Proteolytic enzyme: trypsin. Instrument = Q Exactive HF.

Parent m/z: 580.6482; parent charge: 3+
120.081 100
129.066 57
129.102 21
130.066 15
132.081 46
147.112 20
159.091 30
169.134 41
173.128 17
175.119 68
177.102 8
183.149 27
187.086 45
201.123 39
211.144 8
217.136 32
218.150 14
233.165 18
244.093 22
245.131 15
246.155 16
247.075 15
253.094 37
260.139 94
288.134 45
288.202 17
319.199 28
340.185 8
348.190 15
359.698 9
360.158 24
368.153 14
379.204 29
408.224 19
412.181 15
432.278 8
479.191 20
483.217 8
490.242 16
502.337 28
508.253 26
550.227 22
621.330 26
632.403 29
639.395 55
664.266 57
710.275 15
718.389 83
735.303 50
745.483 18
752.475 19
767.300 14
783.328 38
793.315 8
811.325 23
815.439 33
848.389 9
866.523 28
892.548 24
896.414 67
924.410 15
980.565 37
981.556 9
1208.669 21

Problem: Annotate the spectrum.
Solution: [(147.11, "y1"), (218.15, "y2"), (319.20, "y3"), (432.28, "y4"), (632.40, "y6"), (745.48, "y7"), (892.55, "y8"), (735.30, "b7"), (368.15, "b7²⁺"), (848.39, "b8"), (129.10, "y1-H2O"), (201.12, "y2-NH3"), (120.08, "immonium F")]

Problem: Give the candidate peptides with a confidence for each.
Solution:
1. ADPEANHIFLSLLTAK (prob. 0.99)